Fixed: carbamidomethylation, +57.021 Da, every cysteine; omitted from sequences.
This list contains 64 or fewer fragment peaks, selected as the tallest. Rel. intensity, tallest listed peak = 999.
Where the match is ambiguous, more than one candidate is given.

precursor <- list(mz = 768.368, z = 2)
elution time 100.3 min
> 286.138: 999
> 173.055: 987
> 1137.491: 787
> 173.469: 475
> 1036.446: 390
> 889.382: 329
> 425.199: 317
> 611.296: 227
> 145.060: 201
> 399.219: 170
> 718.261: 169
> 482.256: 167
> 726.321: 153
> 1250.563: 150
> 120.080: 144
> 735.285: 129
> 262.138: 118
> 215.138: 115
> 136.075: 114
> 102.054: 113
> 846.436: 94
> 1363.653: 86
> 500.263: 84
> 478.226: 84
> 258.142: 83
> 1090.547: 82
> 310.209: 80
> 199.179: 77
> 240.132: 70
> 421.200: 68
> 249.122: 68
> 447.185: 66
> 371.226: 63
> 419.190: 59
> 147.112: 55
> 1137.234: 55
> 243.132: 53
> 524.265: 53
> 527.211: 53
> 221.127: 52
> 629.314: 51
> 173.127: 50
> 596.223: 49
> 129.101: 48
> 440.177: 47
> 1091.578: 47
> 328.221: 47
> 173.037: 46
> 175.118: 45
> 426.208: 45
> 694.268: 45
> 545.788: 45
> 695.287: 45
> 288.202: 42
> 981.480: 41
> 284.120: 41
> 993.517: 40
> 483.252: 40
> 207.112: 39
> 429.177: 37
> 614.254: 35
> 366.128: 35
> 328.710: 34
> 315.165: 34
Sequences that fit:
1) [+43.0058]-ELITFYDSVYDK, probability 90%
PTMs: carbamylation on the N-terminus
Calculated monoisotopic mass: 1534.7191 Da
Cleavages seen: 11 of 11
Residues the ladder does not order: none
Interpreted peaks: 147.112 (y1), 262.138 (y2), 425.199 (y3), 524.265 (y4), 611.296 (y5), 726.321 (y6), 889.382 (y7), 1036.446 (y8), 1137.491 (y9), 1250.563 (y10), 1363.653 (y11), 173.055 (b1), 286.138 (b2), 399.219 (b3), 500.263 (b4), 129.101 (y1-H2O), 482.256 (b4-H2O), 629.314 (b5-H2O), 145.060 (a1), 258.142 (a2), 371.226 (a3), 215.138 (int. IT), 221.127 (int. TF-CO), 249.122 (int. TF), 310.209 (int. LIT-H2O), 328.221 (int. LIT), 366.128 (int. YDS), 102.054 (E immonium), 120.080 (F immonium), 136.075 (Y immonium)

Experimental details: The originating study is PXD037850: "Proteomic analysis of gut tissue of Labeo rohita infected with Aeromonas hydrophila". The biological source of the sample is Labeo rohita. Sample details: material: intestine tissue; treatment: vehicle (PBS injection); time: 48 hours post infection. Peptides were generated by digestion with trypsin. Tandem mass spectra were obtained on Orbitrap Fusion by means of HCD fragmentation.